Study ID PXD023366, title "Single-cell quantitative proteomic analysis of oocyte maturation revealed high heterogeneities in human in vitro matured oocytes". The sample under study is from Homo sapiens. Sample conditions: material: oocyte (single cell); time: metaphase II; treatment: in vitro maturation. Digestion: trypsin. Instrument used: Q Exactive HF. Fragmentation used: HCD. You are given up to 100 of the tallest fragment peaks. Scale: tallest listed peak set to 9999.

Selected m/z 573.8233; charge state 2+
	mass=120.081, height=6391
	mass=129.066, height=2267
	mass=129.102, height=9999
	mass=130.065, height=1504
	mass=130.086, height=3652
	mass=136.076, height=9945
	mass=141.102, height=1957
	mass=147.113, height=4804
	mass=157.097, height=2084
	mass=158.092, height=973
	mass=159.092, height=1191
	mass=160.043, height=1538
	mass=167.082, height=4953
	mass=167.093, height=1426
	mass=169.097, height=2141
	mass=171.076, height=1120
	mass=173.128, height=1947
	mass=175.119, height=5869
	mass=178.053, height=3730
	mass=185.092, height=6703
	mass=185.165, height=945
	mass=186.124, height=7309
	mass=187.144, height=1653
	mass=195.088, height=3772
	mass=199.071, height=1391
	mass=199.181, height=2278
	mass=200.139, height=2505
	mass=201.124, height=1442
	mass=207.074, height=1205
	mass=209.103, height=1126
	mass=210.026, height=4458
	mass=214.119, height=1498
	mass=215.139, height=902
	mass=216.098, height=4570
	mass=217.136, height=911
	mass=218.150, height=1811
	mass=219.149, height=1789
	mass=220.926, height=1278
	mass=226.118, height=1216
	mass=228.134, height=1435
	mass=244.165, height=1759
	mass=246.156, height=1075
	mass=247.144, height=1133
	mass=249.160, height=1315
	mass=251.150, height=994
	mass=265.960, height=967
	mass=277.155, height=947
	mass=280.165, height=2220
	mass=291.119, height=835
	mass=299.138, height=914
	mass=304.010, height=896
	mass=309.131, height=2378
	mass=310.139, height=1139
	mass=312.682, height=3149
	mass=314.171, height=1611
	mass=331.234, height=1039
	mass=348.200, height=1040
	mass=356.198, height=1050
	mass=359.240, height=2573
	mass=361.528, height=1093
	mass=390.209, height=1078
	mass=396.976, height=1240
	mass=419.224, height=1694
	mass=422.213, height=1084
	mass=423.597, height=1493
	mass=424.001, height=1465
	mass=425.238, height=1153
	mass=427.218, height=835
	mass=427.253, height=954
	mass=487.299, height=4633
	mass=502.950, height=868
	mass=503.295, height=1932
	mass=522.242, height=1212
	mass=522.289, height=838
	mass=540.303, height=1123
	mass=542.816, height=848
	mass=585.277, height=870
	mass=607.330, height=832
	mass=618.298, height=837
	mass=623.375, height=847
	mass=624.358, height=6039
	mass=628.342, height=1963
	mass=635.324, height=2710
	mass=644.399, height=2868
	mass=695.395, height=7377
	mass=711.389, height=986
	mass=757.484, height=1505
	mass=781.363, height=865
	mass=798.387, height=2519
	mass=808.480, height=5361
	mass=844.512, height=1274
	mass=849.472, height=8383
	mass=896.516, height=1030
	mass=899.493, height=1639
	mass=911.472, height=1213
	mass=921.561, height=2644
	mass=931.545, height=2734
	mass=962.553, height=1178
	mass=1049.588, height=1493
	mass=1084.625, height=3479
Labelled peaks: 129.10 is y1-H2O, 147.11 is y1, 216.10 is b2, 130.09 is y1-NH3, 644.40 is y6, 931.55 is y9, 200.14 is y2-H2O, 218.15 is y2, 757.48 is y7, 201.12 is y2-NH3, 199.07 is b2-NH3, 844.51 is y8, 331.23 is y3
Possible sequences:
1) TNSSLAELIAK [90%]
Formula: C49H87N13O18; Precursor mass error: +2.5 ppm; Matched intensity: 17%; Backbone bonds with an ion: 7 of 10; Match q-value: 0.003; Taxon: Homo sapiens; Peptide ends: one end was not made by the enzyme